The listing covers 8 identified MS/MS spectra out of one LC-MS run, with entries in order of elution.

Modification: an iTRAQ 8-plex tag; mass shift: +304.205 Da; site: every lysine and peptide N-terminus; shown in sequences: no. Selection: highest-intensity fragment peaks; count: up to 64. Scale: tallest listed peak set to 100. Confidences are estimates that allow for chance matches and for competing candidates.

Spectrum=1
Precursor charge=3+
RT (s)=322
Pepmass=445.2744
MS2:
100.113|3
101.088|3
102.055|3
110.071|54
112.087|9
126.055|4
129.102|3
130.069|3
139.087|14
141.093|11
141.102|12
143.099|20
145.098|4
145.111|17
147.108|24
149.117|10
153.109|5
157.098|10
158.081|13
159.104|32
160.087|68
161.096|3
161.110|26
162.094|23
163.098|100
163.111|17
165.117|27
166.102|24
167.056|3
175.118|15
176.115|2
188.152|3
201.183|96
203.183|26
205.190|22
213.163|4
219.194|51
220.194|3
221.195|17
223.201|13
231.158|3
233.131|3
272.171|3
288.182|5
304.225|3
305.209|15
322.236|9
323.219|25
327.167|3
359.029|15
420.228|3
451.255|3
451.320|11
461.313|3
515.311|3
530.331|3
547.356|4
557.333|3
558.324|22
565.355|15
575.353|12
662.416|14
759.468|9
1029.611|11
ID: RNPPGGK
Probability correct: 90%
Explained intensity: 11% | Precursor neutral mass: 1332.801 Da
Identified fragments: 112.087 imm R-NH3, 231.158 b1++, 288.182 b2++, 451.320 y1, 461.313 b1, 547.356 a2, 558.324 b2-NH3, 565.355 y3, 575.353 b2, 662.416 y4, 759.468 y5

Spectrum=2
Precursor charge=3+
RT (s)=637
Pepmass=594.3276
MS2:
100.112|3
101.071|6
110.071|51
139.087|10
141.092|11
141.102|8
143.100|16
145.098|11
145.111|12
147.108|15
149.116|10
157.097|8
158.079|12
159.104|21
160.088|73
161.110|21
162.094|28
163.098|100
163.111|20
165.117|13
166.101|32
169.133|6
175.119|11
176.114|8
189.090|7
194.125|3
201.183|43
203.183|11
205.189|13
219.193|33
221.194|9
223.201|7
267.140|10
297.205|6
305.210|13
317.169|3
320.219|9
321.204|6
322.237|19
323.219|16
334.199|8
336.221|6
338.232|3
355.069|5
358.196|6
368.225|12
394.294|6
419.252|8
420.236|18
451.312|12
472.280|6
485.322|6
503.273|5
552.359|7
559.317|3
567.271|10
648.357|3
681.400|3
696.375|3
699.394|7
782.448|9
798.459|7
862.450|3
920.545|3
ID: DM[Oxidation]PVVHTETK
Probability correct: 90%
Explained intensity: 17% | Protein's organism: Acanthochromis polyacanthus | Precursor neutral mass: 1779.961 Da
Identified fragments: 110.071 imm H, 305.210 tag ion, 420.236 b1, 451.312 y1, 503.273 b2-CH4SO, 552.359 y2, 567.271 b2, 681.400 y3, 699.394 b4-CH4SO, 782.448 y4, 798.459 b5-CH4SO, 862.450 b5

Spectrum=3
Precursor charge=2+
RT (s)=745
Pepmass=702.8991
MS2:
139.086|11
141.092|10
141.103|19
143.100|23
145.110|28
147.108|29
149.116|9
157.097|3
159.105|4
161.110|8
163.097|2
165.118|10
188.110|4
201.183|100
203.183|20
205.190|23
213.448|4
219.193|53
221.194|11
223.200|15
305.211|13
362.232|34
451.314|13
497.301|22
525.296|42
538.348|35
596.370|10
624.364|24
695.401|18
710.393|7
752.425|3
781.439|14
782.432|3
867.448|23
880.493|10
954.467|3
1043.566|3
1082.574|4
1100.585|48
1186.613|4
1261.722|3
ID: GYVAGDSK
Probability correct: 99%
Explained intensity: 38% | Protein's organism: Acanthochromis polyacanthus | Precursor neutral mass: 1403.784 Da
Identified fragments: 305.211 tag ion, 362.232 b1, 451.314 y1, 497.301 a2, 525.296 b2, 538.348 y2, 596.370 a3, 624.364 b3, 695.401 b4, 710.393 y4, 752.425 b5, 781.439 y5, 867.448 b6, 880.493 y6, 954.467 b7, 1043.566 y7

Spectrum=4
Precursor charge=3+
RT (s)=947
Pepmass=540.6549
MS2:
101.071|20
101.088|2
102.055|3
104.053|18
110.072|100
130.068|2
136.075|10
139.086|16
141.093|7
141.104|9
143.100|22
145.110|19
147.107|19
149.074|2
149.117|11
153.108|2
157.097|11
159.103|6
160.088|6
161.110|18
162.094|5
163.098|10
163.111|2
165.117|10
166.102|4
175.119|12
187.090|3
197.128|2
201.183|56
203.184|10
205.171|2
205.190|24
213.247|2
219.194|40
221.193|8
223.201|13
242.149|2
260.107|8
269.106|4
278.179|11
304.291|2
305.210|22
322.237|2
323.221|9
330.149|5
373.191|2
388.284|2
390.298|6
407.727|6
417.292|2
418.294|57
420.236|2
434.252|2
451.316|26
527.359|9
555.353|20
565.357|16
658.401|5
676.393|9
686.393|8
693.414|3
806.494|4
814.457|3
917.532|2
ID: LHMQLQNK
Probability correct: 99%
Explained intensity: 47% | Protein's organism: Acanthochromis polyacanthus | Precursor neutral mass: 1618.943 Da
Identified fragments: 101.071 imm Q, 104.053 imm M, 110.072 imm H, 242.149 int. QL, 260.107 int. MQ, 269.106 int. HM, 278.179 b2++, 305.210 tag ion, 390.298 a1, 407.727 b4++, 418.294 b1, 451.316 y1, 527.359 a2, 555.353 b2, 565.357 y2, 658.401 a3, 676.393 y3-NH3, 686.393 b3, 693.414 y3, 806.494 y4, 814.457 b4, 917.532 y5-NH3

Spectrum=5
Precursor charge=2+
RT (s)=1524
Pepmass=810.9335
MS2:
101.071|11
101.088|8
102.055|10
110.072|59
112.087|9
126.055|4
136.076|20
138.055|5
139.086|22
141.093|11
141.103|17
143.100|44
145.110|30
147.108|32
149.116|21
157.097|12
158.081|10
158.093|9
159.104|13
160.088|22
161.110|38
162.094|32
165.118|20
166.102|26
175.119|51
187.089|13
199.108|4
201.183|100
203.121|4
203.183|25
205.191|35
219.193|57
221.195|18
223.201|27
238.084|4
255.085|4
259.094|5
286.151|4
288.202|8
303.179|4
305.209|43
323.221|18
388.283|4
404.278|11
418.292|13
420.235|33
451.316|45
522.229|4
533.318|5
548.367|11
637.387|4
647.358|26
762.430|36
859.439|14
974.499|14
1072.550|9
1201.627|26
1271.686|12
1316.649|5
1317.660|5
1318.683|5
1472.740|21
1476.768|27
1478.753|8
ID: DLNPDVNVFQR
Probability correct: 99%
Explained intensity: 24% | Precursor neutral mass: 1619.852 Da
Identified fragments: 101.071 imm Q, 112.087 imm R-NH3, 158.093 y1-NH3, 175.119 y1, 286.151 y2-NH3, 303.179 y2, 305.209 tag ion, 420.235 b1, 533.318 b2, 647.358 b3, 762.430 y6, 859.439 b5, 974.499 y8, 1072.550 b7, 1201.627 y10, 1318.683 b9

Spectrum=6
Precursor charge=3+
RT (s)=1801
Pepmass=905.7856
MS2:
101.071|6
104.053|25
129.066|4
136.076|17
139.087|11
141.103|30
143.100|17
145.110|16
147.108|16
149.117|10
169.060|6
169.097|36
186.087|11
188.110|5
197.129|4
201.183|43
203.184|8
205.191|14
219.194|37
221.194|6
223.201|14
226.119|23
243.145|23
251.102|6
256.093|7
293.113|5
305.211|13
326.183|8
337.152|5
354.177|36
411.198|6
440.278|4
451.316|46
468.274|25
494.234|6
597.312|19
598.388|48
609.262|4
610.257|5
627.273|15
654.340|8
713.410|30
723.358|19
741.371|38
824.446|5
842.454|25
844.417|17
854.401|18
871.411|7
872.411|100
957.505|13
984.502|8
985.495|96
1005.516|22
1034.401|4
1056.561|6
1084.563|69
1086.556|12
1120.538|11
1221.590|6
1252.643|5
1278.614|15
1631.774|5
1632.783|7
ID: YEGSMIVPAGQGTDYEDFK
Probability correct: 99%
Explained intensity: 74% | Protein's organism: Acanthochromis polyacanthus | Precursor neutral mass: 2714.335 Da
Identified fragments: 101.071 imm Q, 104.053 imm M, 129.066 int. AG, 136.076 imm Y, 141.103 int. PA-CO, 169.097 int. PA, 186.087 int. GQ, 197.129 int. VP, 226.119 int. PAG, 293.113 int. YE, 305.211 tag ion, 354.177 int. PAGQ, 411.198 int. PAGQG, 440.278 a1, 451.316 y1, 468.274 b1, 597.312 b2, 598.388 y2, 654.340 b3, 713.410 y3, 723.358 b4-H2O, 741.371 b4, 824.446 y4-H2O, 842.454 y4, 844.417 a5, 854.401 b5-H2O, 872.411 b5, 957.505 a6, 985.495 b6, 1005.516 y5, 1056.561 a7, 1084.563 b7, 1120.538 y6, 1221.590 y7, 1252.643 b9, 1278.614 y8, 1631.774 y12, 1632.783 y12 13C

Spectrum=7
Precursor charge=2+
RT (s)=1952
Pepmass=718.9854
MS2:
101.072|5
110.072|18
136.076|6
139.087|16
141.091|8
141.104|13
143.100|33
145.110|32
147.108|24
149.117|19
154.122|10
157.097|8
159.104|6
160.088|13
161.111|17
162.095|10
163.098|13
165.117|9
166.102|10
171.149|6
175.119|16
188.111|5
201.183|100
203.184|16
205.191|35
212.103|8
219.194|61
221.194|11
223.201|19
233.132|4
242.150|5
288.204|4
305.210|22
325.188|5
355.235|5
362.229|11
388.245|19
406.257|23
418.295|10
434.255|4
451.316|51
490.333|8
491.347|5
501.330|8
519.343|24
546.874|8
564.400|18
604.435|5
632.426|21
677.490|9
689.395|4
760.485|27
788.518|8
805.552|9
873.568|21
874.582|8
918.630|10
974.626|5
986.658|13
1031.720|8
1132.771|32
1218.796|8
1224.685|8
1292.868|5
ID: TLLQLLK
Probability correct: 95%
Explained intensity: 30% | Precursor neutral mass: 1435.956 Da
Identified fragments: 101.072 imm Q, 305.210 tag ion, 355.235 int. LLQ, 406.257 b1, 451.316 y1, 491.347 a2, 501.330 b2-H2O, 519.343 b2, 564.400 y2, 604.435 a3, 632.426 b3, 677.490 y3, 760.485 b4, 788.518 y4-NH3, 805.552 y4, 873.568 b5, 918.630 y5, 986.658 b6, 1031.720 y6

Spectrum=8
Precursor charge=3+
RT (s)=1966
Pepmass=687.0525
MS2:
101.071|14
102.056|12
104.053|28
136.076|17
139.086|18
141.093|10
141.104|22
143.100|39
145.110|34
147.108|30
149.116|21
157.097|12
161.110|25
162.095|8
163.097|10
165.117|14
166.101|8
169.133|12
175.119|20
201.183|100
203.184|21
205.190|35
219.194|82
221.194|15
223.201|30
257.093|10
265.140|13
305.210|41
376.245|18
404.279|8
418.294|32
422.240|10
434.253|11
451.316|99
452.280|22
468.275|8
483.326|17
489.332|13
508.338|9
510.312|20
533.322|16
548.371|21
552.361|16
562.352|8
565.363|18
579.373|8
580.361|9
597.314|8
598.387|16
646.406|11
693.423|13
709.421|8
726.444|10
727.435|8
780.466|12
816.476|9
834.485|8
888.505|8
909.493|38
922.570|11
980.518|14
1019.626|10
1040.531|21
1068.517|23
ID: FLQSEMPPVQFK
Probability correct: 99%
Explained intensity: 31% | Precursor neutral mass: 2058.136 Da
Identified fragments: 101.071 imm Q, 102.056 imm E, 104.053 imm M, 305.210 tag ion, 422.240 int. PPVQ, 451.316 y1, 452.280 b1, 510.312 y6++, 565.363 b2, 598.387 y2, 693.423 b3, 709.421 y3-NH3, 726.444 y3, 780.466 b4, 909.493 b5, 922.570 y5, 1019.626 y6, 1040.531 b6

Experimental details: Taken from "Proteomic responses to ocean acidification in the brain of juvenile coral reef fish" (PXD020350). The sample material stems from Acanthochromis polyacanthus. The sample: material: whole brain; time: juvenile, 5 weeks old; extract: protein, tryptic peptides, SCX fractionated; mixed channels: control and elevated CO2 (short-term, long-term, inter-generational) for sensitive and tolerant parental phenotypes. The protease used was trypsin. Acquisition was done on Q Exactive HF.